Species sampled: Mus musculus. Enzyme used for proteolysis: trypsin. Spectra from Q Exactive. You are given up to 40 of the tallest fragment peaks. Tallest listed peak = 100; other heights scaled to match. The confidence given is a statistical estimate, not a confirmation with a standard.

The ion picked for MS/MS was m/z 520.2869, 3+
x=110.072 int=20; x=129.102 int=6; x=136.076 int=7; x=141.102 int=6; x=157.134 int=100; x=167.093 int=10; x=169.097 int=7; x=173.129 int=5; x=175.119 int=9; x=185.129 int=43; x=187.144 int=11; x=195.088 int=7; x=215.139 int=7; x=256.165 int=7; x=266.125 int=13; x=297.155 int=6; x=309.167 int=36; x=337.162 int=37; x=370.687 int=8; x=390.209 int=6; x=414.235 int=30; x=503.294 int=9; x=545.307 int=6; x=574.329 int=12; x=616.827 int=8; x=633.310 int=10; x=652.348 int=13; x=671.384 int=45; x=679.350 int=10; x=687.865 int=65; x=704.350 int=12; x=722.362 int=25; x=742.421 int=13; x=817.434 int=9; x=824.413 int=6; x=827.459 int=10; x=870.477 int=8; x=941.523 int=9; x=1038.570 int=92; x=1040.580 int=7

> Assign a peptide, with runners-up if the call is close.
ALAAGHPAQAPAINTR
Confidence: 99%

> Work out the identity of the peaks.
157.134: a(2) | 1038.570: y(10) | 687.865: y(14)++ | 671.384: y(6) | 185.129: b(2) | 337.162: internal AAGH | 110.072: H immonium | 266.125: internal AGH | 652.348: y(13)++ | 742.421: y(7) | 574.329: y(5) | 167.093: internal GH-CO | 679.350: y(14)-NH3++ | 175.119: y(1) | 503.294: y(4) | 817.434: b(9) | 941.523: y(9) | 616.827: y(12)++ | 870.477: y(8) | 169.097: internal PA | 195.088: internal GH | 256.165: b(3) | 141.102: internal PA-CO | 297.155: internal PAQ | 390.209: y(3)

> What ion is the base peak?
Ion: a(2). m/z: 157.134. Corresponds to the first 2 residues (AL), charge 1+, minus CO.

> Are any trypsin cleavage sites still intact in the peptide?
No, none.

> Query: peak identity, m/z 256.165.
That peak, m/z 256.165, is b(3): the first 3 residues (ALA), charge 1+.